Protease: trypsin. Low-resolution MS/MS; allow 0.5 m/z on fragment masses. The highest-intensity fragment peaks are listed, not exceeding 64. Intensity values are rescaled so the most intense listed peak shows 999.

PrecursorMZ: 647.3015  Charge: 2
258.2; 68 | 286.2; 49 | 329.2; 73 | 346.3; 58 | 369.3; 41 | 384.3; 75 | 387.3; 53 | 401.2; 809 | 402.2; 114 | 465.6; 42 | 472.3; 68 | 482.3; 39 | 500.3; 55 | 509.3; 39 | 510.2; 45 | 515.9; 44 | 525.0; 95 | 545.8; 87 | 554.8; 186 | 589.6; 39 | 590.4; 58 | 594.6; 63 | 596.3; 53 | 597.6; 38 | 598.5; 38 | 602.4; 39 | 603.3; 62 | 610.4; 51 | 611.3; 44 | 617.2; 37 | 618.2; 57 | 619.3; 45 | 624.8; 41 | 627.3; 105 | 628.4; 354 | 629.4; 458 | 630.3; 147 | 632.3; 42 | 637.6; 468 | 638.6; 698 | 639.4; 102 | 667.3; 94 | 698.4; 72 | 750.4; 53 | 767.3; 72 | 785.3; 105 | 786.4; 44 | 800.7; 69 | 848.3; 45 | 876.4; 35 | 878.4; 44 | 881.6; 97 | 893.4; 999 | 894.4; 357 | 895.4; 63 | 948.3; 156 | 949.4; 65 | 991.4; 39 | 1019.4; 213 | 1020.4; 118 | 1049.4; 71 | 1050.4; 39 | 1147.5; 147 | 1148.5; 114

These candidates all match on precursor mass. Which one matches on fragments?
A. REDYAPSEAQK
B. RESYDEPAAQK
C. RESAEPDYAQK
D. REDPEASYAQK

D, namely REDPEASYAQK.

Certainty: strong, 90%
Explained peaks: 286.2 -> b2 | 329.2 -> y3-NH3 | 346.3 -> y3 | 401.2 -> b3 | 402.2 -> b3 isotope | 509.3 -> y4 | 596.3 -> y5 | 627.3 -> b5 | 638.6 -> prec-H2O(2+) | 667.3 -> y6 | 698.4 -> b6 | 767.3 -> b7-H2O | 785.3 -> b7 | 786.4 -> b7 isotope | 876.4 -> y8-NH3 | 893.4 -> y8 | 894.4 -> y8 isotope | 948.3 -> b8 | 949.4 -> b8 isotope | 1019.4 -> b9 | 1020.4 -> b9 isotope | 1147.5 -> b10 | 1148.5 -> b10 isotope